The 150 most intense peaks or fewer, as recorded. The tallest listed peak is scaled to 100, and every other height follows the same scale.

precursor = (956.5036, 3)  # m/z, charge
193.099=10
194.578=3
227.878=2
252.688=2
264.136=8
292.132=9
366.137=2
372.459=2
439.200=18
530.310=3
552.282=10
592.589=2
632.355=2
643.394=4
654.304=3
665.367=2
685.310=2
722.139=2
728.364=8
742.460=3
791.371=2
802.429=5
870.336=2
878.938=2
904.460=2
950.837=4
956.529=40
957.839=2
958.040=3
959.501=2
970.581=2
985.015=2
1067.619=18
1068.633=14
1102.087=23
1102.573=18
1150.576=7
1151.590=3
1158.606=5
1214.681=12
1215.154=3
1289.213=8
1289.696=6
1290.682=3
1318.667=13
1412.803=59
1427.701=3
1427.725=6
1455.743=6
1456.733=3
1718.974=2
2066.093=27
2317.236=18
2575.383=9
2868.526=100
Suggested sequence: [+57.0215]-YAFLLHGYQPAHPTFPVEVLINAGR
Conf.: likely
Observed mass: 2866.489 Da
Peak annotations: 1412.803 y13 | 2066.093 y19 | 1102.087 y20^2 | 1067.619 y10 | 439.200 b3 | 1318.667 b11 | 1214.681 y11 | 552.282 b4 | 193.099 a1 | 292.132 b2 | 728.364 b12^2 | 264.136 a2 | 1150.576 b9 | 1427.725 a12 | 1455.743 b12 | 1158.606 y21^2 | 802.429 b6 | 950.837 parent-NH3^3 | 643.394 y6 | 742.460 y7 | 530.310 y5 | 1215.154 y22^2 | 970.581 y9 | 665.367 b5

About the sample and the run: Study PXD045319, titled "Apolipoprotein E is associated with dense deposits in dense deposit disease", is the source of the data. This sample is of Homo sapiens origin. Sample conditions: material: laser-microdissected glomeruli (FFPE kidney biopsy); clinical group: C3 glomerulonephritis. Digestion was done with trypsin.